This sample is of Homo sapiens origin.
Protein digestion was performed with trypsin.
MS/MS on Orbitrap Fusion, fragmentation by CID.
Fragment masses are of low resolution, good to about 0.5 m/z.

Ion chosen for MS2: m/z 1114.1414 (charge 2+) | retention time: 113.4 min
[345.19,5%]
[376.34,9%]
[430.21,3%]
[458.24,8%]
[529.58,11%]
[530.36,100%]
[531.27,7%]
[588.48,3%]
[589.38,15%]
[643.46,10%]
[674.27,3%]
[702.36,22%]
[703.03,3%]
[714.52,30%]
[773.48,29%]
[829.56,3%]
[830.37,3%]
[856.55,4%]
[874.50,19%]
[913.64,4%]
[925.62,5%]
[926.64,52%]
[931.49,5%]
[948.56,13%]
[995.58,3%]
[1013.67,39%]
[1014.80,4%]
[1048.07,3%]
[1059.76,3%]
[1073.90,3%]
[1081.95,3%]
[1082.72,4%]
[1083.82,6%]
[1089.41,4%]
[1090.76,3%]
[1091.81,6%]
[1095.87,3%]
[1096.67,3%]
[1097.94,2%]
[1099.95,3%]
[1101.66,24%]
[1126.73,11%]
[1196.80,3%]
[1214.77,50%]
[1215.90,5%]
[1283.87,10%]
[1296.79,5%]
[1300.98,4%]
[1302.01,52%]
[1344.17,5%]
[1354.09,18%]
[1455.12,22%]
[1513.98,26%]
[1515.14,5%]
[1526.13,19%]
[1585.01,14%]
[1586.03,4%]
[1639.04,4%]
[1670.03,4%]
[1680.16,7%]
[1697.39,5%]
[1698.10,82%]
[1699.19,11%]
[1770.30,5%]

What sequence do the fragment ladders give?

The precursor at m/z 1114.1414, charge 2+, has a neutral mass of 2226.268 Da.

From a start of water plus a proton (19.018), the y ions read from the C-terminal end:
y1 376.34: +357.32 = K(+229.16)
y3 530.36: +154.02 = a gap, perhaps G + P
y4 643.46: +113.10 = L/I
y5 714.52: +71.06 = A
y6 829.56: +115.04 = D
y7 926.64: +97.08 = P
y8 1013.67: +87.03 = S
y9 1126.73: +113.06 = L/I
y(n) 1296.79: +170.06 = a gap, perhaps A + V, or G + L/I
y(n) 1526.13: +229.34 = a gap, perhaps D + N, or Q + T
y(n) 1639.04: +112.91 = L/I
Interval from the last y ion to the full peptide (MH+): 588.24 = an open gap

Reading the b ions from the N-terminus, with a proton (1.007) as the start:
b1 345.19: +344.18 = D with the terminal +229.16
b2 458.24: +113.05 = L/I
b3 589.38: +131.14 = M
b4 702.36: +112.98 = L/I
b5 773.48: +71.12 = A
b6 874.50: +101.02 = T
b7 931.49: +56.99 = G
b(n) 1101.66: +170.17 = a gap, perhaps A + V, or G + L/I
b(n) 1214.77: +113.11 = L/I
b(n) 1513.98: +299.21 = a gap, perhaps L/I + W
b(n) 1585.01: +71.03 = A
b(n) 1698.10: +113.09 = L/I
From: last b ion; to: whole peptide (MH+ - H2O); difference: 511.16 = an open gap

What the steps support is (+229.16)-DLMLATG[170.17 Da]LSPDAL[154.02 Da]K(+229.16); they leave the rest open. L stands for leucine or isoleucine, which have the same mass.

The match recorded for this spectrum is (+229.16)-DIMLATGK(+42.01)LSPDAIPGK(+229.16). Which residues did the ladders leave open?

170.17 = K(+42.01) (calculated 170.106)
154.02 = PG (calculated 154.074)
Calculated mass 2226.270 Da; observed 2226.268 Da.

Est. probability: 0.99
Annotation:
- 345.19: b1
- 376.34: y1
- 430.21: a2
- 458.24: b2
- 530.36: y3
- 531.27: y3 iso1
- 589.38: b3
- 643.46: y4
- 702.36: b4
- 714.52: y5
- 773.48: b5
- 829.56: y6
- 856.55: b6-H2O
- 874.50: b6
- 913.64: b7-H2O
- 926.64: y7
- 931.49: b7
- 995.58: y8-H2O
- 1013.67: y8
- 1014.80: y8 iso1
- 1101.66: b8
- 1126.73: y9
- 1196.80: b9-H2O
- 1214.77: b9
- 1215.90: b9 iso1
- 1283.87: b10-H2O
- 1296.79: y10
- 1513.98: b12
- 1515.14: b12 iso1
- 1526.13: y13
- 1585.01: b13
- 1586.03: b13 iso1
- 1639.04: y14
- 1670.03: a14
- 1698.10: b14
- 1699.19: b14 iso1